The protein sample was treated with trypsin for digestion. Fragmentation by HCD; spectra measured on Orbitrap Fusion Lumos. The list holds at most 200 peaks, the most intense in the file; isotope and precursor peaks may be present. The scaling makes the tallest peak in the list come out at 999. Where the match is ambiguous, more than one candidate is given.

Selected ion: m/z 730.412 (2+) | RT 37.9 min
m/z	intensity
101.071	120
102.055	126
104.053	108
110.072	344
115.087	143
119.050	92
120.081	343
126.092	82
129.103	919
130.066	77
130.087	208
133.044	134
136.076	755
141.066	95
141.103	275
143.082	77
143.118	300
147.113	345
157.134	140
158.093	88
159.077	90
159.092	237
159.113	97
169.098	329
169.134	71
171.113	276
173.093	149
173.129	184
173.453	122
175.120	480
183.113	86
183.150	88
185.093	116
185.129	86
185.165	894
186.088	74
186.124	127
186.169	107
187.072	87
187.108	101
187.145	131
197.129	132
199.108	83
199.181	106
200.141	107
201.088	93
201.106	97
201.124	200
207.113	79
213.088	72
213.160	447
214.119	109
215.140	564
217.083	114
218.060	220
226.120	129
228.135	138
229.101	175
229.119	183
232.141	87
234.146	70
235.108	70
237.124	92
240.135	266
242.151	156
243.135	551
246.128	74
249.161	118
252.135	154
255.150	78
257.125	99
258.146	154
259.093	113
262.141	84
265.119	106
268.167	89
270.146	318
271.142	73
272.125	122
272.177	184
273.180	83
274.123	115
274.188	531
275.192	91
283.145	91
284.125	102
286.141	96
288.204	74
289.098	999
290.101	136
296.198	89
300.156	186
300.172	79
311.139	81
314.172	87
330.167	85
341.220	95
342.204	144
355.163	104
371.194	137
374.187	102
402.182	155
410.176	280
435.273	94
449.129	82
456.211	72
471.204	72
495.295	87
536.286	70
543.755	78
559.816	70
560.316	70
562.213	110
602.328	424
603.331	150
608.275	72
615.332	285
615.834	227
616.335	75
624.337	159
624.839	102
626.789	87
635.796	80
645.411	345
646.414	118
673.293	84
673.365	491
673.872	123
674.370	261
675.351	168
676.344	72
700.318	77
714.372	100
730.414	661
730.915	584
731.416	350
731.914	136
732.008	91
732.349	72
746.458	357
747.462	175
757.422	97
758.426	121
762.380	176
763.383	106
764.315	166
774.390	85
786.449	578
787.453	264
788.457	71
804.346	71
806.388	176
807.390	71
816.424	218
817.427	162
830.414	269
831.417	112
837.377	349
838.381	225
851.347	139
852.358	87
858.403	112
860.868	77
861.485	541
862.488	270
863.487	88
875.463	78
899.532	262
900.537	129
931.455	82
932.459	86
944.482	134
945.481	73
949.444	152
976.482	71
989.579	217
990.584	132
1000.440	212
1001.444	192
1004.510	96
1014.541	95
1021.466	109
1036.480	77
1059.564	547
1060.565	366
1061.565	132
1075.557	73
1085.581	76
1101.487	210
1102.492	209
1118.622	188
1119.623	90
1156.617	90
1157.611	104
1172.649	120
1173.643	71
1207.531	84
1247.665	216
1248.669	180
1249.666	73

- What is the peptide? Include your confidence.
  1. LVEEKDTPIFLR (99%)

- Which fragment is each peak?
  E immonium 102.055
F immonium 120.081
y1-NH3 158.093
y1 175.120
a2 185.165
a2 isotope 186.169
b2 213.160
y2 288.204
b3 342.204
y3 435.273
y8++ 495.295
y9++ 559.816
y9++ isotope 560.316
y10-H2O++ 615.332
y10-H2O++ isotope 615.834
y10-H2O++ 2nd isotope 616.335
y10++ 624.337
y10++ isotope 624.839
y5 645.411
y5 isotope 646.414
b6 714.372
precursor++ 730.414
precursor++ isotope 730.915
precursor++ 2nd isotope 731.416
precursor++ 3rd isotope 731.914
y6 746.458
y6 isotope 747.462
y7 861.485
y7 isotope 862.488
y7 2nd isotope 863.487
y8 989.579
y8 isotope 990.584
y9 1118.622
y9 isotope 1119.623
y10 1247.665
y10 isotope 1248.669
y10 2nd isotope 1249.666